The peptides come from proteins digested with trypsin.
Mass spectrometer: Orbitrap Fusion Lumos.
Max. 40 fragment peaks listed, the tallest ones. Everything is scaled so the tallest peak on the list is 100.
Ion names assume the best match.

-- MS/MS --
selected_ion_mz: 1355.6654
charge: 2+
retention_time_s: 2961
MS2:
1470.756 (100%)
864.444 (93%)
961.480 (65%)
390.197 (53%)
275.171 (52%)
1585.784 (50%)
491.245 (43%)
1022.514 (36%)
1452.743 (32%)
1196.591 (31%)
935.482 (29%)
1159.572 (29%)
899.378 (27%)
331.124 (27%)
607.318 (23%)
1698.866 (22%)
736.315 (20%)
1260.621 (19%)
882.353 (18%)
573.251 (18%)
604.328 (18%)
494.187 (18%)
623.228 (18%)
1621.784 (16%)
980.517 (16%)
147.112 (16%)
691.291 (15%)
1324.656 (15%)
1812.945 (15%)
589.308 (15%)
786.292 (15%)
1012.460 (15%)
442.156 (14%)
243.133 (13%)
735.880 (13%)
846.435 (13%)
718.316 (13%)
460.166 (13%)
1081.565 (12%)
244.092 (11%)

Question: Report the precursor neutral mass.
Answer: 2709.316 Da, where the mass equals 2 times (m/z − 1.00728).

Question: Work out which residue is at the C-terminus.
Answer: Lysine, symbol K.

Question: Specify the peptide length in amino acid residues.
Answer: It has 24 residues.

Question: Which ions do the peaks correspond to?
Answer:
| m/z | ion |
|---|---|
| 147.112 | y(1) |
| 275.171 | y(3) |
| 390.197 | y(4) |
| 491.245 | y(5) |
| 604.328 | y(6) |
| 864.444 | y(8) |
| 935.482 | y(9) |
| 1022.514 | y(10) |
| 1159.572 | y(11) |
| 1260.621 | y(12) |
| 1470.756 | y(14) |
| 735.880 | y(14)++ |
| 1585.784 | y(15) |
| 1698.866 | y(16) |
| 243.133 | b(2) |
| 573.251 | b(5) |
| 736.315 | b(6) |
| 899.378 | b(7) |
| 1012.460 | b(8) |
| 846.435 | y(8)-H2O |
| 1452.743 | y(14)-H2O |
| 882.353 | b(7)-NH3 |
| 244.092 | internal NE |
| 331.124 | internal ESN |
| 460.166 | internal ESNE |
| 494.187 | internal SNEY |
| 607.318 | internal PLTHSA |

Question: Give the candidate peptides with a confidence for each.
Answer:
  IESNEYYLIDPLTHSAPYLTN(deam)GAK	high, 99%